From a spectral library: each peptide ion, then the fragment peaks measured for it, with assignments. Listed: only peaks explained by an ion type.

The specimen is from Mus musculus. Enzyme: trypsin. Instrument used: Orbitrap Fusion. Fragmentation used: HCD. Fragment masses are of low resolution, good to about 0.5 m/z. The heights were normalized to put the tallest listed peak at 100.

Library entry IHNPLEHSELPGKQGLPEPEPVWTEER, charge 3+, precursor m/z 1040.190
1368.71 100 y11
876.21 75 b16 2+
251.17 51 b2
975.19 49 y17 2+
1142.61 47 y9
1170.62 47 b10
1369.71 46 y11 13C
365.26 43 b3
1377.95 42 y24 2+
1034.62 26 precursor-H2O 3+
1171.61 25 b10 13C
916.53 23 y7
957.02 22 y25 3+
1143.65 22 y9 13C
989.32 20 b18 2+
819.54 20 y6 or b15 2+
791.15 19 b14 2+
1208.40 16 y21 2+
1434.94 15 y25 2+
1139.84 15 y20 2+
1002.64 15 y26 3+
684.81 12 y11 2+
841.40 11 b7
782.02 11 b14-H2O 2+
571.74 9 y9 2+
1272.76 9 y22 2+
175.17 8 y1
704.39 8 b6
720.38 7 y5
304.18 7 y2
366.13 6 b3 13C
159.15 5 Imm-W
534.29 4 y4
Assignment confidence: almost certain, 99%